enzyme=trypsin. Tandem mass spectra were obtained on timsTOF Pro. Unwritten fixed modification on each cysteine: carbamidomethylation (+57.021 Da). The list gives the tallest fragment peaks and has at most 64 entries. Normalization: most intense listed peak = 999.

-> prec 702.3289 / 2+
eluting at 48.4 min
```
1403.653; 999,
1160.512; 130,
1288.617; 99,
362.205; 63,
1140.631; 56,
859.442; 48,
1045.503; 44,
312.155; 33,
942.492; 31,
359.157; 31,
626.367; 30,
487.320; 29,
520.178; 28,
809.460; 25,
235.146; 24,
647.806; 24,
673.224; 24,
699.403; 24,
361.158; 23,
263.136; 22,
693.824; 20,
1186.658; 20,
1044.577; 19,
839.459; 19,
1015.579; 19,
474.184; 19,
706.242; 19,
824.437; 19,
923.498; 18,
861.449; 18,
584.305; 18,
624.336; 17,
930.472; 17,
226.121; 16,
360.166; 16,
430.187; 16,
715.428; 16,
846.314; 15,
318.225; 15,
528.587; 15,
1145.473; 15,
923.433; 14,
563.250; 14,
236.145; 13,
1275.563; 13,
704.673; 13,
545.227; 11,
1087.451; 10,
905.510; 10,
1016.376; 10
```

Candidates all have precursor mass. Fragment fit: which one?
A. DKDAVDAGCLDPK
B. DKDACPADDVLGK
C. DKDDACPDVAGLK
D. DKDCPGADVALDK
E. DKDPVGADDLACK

Candidate C.

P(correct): 99%
Explained peaks: 487.320 = y5, 699.403 = y7, 859.442 = y8, 930.472 = y9, 1045.503 = y10, 1160.512 = y11, 1288.617 = y12, 359.157 = b3, 474.184 = b4, 545.227 = b5, 1087.451 = b10, 226.121 = b2-H2O, 693.824 = p-NH3^2+, 1403.653 = p, 312.155 = internal PDV